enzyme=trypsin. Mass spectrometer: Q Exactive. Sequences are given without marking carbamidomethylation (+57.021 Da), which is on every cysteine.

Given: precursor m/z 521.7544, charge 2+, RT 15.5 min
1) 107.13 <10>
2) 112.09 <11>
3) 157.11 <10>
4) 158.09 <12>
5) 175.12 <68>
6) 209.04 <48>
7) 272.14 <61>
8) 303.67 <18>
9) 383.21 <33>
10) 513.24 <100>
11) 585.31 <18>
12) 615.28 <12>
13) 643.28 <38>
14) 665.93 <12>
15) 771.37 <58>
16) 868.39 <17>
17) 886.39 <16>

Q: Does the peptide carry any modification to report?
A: None.

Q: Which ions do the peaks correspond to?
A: 112.09 is Imm-R-NH3 | 157.11 is y1-H2O | 158.09 is y1-NH3 | 175.12 is y1 | 272.14 is b2 | 383.21 is y4-NH3 | 513.24 is precursor-NH3^2+ | 585.31 is y7 | 615.28 is a7 | 643.28 is b7 | 771.37 is y9 | 868.39 is b10 | 886.39 is y10

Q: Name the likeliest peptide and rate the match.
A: {"RDGEGGAPGAR": "very high"}

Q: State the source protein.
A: Small ribosomal subunit protein uS3 (rpsC, A0A081V0Y0, Burkholderia cepacia), residues 238 to 248 (shared; other genes: 1).